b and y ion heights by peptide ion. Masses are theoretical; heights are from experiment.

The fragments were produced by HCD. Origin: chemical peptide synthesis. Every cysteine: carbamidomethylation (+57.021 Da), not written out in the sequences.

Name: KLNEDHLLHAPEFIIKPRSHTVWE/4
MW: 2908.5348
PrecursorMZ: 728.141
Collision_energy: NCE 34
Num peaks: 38
148.060 34 y1
242.186 17 b2
334.140 100 y2
356.229 3 b3
369.182 31 b6++
425.725 19 b7++
433.208 3 y3
466.577 2 b12+++
482.267 9 b8++
485.272 5 b4
506.254 2 y8++
550.796 50 b9++
570.301 3 y9++
580.314 2 y14+++
586.315 52 b10++
600.299 19 b5
634.841 2 b11++
687.374 3 y17+++
699.362 21 b12++
737.358 29 b6
756.920 3 y12++
772.896 24 b13++
792.769 3 b20+++
821.441 7 y13++
826.452 7 b21+++
829.438 17 b14++
850.442 22 b7
869.967 14 y14++
885.981 3 b15++
905.486 5 y15++
914.448 2 y7
963.526 29 b8
974.015 5 y16++
1011.501 28 y8
1100.585 9 b9
1139.596 10 y9
1171.622 14 b10
1252.680 3 y10

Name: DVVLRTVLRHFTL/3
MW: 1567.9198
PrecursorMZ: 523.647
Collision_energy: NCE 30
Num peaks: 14
132.102 6 y1
215.103 11 b2
233.150 7 y2
342.706 1 b6++
526.832 4 b9++
571.843 3 y9++
595.362 21 b10++
628.385 23 y10++
668.896 24 b11++
677.919 100 y11++
684.404 2 b6
719.420 10 b12++
727.454 3 y12++
786.462 4 y6

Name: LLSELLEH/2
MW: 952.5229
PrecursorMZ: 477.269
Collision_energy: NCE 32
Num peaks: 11
156.077 83 y1
227.175 38 b2
285.119 47 y2
314.207 4 b3
398.203 27 y3
443.250 21 b4
511.287 26 y4
556.334 2 b5
640.330 11 y5
727.362 100 y6
840.446 19 y7

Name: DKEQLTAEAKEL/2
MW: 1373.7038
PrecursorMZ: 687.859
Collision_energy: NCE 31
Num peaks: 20
132.102 3 y1
244.129 25 b2
261.145 9 y2
373.172 26 b3
389.239 20 y3
460.277 17 y4
501.230 12 b4
589.319 8 y5
614.314 17 b5
622.312 46 b11++
660.356 18 y6
715.362 8 b6
761.404 23 y7
786.399 8 b7
874.488 14 y8
915.442 20 b8
986.479 34 b9
1002.547 14 y9
1114.574 14 b10
1131.589 100 y10

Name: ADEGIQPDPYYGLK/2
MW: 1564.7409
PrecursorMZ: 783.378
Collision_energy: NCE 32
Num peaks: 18
147.113 6 y1
187.071 51 b2
260.197 2 y2
316.114 7 b3
317.218 17 y3
373.135 40 b4
428.216 3 y7++
476.742 2 y8++
480.282 23 y4
486.219 16 b5
614.278 4 b6
643.345 4 y5
740.398 100 y6
855.425 7 y7
952.477 72 y8
1080.536 6 y9
1193.620 2 y10
1250.642 4 y11

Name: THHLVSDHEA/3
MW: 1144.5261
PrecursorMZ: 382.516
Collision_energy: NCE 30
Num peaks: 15
219.098 3 y2
239.114 48 b2
245.132 4 b4++
294.666 4 b5++
356.156 24 y3
376.173 100 b3
395.696 6 b7++
454.217 4 y8++
464.225 4 b8++
471.183 4 y4
489.257 28 b4
558.215 45 y5
657.284 13 y6
770.368 5 y7
790.384 11 b7